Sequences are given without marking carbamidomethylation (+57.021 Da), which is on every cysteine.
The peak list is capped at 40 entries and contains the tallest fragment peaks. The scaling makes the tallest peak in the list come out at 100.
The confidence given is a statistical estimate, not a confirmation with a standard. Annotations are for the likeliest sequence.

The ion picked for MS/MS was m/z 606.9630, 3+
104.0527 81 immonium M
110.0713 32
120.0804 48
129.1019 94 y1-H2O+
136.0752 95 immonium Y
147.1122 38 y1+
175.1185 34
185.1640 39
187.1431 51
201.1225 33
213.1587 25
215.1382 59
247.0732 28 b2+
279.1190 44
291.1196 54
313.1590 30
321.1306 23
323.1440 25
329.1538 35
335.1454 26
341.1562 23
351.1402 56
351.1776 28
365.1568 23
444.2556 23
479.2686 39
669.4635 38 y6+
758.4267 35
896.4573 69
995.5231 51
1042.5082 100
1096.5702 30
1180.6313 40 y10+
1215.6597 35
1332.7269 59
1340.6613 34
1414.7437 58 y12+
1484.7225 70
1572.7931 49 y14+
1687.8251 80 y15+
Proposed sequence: MDGTYACSYTPLKAIK
Confidence: fairly high, 90%
PTMs: only the fixed ones
Chemical formula: C80H127N19O25S2
Error: -1.1 ppm
Intensity explained: 33%

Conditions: The study covers Homo sapiens and Mus musculus. Sample conditions: method: HCD, Orbitrap MS/MS peak list (MaxQuant). The sample was digested using trypsin. Where isotope peaks gave a fragment's charge, it was converted to its singly charged m/z.